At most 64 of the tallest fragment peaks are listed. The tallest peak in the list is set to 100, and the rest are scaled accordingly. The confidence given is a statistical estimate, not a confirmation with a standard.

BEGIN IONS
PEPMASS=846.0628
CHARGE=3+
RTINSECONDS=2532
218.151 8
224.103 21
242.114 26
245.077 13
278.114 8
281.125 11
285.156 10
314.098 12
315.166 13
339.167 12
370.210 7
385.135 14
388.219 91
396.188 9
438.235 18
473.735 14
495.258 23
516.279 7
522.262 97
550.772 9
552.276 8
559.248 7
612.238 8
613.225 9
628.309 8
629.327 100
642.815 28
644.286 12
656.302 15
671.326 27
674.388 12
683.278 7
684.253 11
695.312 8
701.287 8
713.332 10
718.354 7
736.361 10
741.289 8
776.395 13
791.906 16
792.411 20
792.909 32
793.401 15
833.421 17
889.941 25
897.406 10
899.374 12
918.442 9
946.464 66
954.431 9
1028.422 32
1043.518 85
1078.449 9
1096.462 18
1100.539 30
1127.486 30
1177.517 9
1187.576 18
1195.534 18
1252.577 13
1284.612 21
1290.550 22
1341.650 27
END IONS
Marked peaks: 218.151 is y2 +AK, 388.219 is y4 +P(+15.99)G, 516.279 is y6 +GA, 629.327 is y7 +P(+15.99), 315.166 is y7(2+), 776.395 is y8 +F, 833.421 is y9 +G, 946.464 is y10 +P(+15.99), 473.735 is y10(2+), 1043.518 is y11 +P, 522.262 is y11(2+), 1100.539 is y12 +G, 550.772 is y12(2+), 1187.576 is y13 +S, 1284.612 is y14 +P, 642.815 is y14(2+), 1341.650 is y15 +G, 671.326 is y15(2+), 889.941 is y20(2+), 918.442 is y21(2+) +G, 701.287 is b9, 1096.462 is b14, 1195.534 is b15 +V, 370.210 is y4-18, 612.238 is b8-18, 613.225 is b8-17, 683.278 is b9-18, 684.253 is b9-17, 741.289 is b10-17, 1078.449 is b14-18, 1177.517 is b15-18, 242.114 is int. P(+15.99)GA, 285.156 is int. GAVG, 339.167 is int. AGPP(+15.99), 438.235 is int. PP(+15.99)GAV, 495.258 is int. PP(+15.99)GAVG, 559.248 is int. P(+15.99)GFP(+15.99)GA
Suggested sequence: GNDGASGAAGPP(+15.99)GAVGPSGPP(+15.99)GFP(+15.99)GAP(+15.99)GAK [0.70]; or something else [0.30]

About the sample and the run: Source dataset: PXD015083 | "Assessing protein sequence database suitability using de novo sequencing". The sample: organism: Leucoraja erinacea (little skate); material: ampullae of Lorenzini hydrogel; extract: tryptic digest, MCX solid phase extraction. The enzyme used for digestion was trypsin. Spectra were acquired by HCD fragmentation.